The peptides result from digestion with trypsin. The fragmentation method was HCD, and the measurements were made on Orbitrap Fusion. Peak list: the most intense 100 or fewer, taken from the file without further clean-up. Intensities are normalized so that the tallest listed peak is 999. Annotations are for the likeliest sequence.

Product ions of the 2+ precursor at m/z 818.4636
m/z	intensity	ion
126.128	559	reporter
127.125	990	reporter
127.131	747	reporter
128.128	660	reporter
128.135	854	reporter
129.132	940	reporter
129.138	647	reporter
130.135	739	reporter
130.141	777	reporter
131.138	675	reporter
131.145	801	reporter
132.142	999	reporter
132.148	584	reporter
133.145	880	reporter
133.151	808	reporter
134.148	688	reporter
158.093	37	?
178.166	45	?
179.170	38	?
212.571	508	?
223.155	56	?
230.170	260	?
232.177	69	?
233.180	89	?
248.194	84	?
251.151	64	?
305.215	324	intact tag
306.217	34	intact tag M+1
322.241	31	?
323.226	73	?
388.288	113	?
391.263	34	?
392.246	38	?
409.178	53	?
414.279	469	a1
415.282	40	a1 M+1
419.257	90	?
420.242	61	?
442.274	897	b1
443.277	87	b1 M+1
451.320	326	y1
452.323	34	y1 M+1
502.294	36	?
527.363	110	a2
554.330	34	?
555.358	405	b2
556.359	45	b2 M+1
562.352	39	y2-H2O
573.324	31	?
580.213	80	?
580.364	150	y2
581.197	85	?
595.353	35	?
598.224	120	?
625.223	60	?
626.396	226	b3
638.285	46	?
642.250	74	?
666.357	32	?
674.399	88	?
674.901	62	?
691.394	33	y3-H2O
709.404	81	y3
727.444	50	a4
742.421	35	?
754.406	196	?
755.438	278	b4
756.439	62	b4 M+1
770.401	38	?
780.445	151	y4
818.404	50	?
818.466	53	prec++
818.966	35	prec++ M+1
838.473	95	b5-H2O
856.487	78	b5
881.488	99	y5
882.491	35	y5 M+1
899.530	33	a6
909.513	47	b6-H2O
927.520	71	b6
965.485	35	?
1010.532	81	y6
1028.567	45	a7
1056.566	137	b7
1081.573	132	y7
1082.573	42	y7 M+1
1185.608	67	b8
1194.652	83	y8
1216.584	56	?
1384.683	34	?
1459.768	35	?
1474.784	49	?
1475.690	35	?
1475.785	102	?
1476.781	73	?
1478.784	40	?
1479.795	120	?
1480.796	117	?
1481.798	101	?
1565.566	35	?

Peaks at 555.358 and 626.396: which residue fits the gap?
Observed difference: 71.038. Matching residue: alanine (A). Residue mass: 71.037.

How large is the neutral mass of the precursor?
Using (m/z − 1.00728) × 2, the mass is 1634.913 Da.

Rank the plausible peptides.
- [TMTpro]-HLAETAEEK[TMTpro], 0.99

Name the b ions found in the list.
b1, b2, b3, b4, b5, b6, b7 and b8.

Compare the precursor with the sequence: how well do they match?
Against the calculated m/z of 818.4635, the error is +0.1 ppm.